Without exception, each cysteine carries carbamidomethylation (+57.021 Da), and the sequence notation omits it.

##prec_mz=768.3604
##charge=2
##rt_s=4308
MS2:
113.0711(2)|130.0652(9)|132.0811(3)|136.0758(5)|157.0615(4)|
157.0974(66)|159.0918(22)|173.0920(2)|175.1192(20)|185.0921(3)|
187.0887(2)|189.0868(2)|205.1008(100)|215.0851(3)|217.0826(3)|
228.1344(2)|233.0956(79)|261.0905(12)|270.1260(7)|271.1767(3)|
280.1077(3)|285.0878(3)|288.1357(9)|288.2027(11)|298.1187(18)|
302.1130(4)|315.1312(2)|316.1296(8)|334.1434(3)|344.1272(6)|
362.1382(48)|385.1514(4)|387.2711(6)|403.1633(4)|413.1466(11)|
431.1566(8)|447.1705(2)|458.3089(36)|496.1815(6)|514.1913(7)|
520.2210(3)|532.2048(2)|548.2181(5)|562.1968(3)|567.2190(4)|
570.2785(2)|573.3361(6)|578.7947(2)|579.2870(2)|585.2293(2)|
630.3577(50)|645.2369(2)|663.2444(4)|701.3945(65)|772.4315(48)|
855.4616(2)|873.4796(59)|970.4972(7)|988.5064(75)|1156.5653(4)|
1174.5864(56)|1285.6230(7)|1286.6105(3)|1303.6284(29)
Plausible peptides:
  TMEWDTAAGDAVLR (confidence 99%)
Modified residues: none; Elemental formula: C65H102N18O23S; Calculated monoisotopic mass: 1534.7086 Da; Precursor mass error: -1.5 ppm; Cleavages seen: 12 of 13; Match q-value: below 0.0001; Taxon: Paracoccus denitrificans; Observed mass: 1534.706 Da; Stretches of unproven order: T1-M2
Assigned peaks: 205.1008 (a2+); 233.0956 (b2+); 988.5064 (y10+); 701.3945 (y7+); 873.4796 (y9+); 1174.5864 (y11+); 630.3577 (y6+); 772.4315 (y8+); 362.1382 (b3+); 458.3089 (y4+); 1303.6284 (y12+); 159.0918 (W immonium); 175.1192 (y1+); 298.1187 (int(EW-H2O)); 261.0905 (int(ME)); 288.2027 (y2+); 413.1466 (int(EWD-H2O)); 288.1357 (int(EW-CO)); 431.1566 (int(EWD)); 316.1296 (int(EW)); 1285.6230 (y12-H2O+); 970.4972 (y10-H2O+); 344.1272 (b3-H2O+); 573.3361 (y5+); 387.2711 (y3+); 548.2181 (b4+); 663.2444 (b5+); 403.1633 (int(WDT)); 385.1514 (int(WDT-H2O)); 1156.5653 (y11-H2O+); 302.1130 (int(WD)); 215.0851 (b2-H2O+); 562.1968 (int(MEWD)); 334.1434 (a3+); 217.0826 (int(DT)); 1286.6105 (y12-NH3+); 520.2210 (a4+); 271.1767 (y2-NH3+); 645.2369 (b5-H2O+); 532.2048 (int(EWDT)); 189.0868 (int(DT-CO)); 447.1705 (int(MEW)); 315.1312 (int(AAGD)); 579.2870 (y11-NH3++); 578.7947 (y11-H2O++); 855.4616 (y9-H2O+); 173.0920 (int(TA))

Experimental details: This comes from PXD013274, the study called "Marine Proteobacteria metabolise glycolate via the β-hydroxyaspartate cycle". The sample was taken from Paracoccus denitrificans PD1222. Recorded for this sample: strain: PD1222; material: cells; time: mid-exponential phase; extract: SDS lysate, tryptic peptides (SP3). Digestion protease: trypsin. What were the spectra measured on? Q Exactive.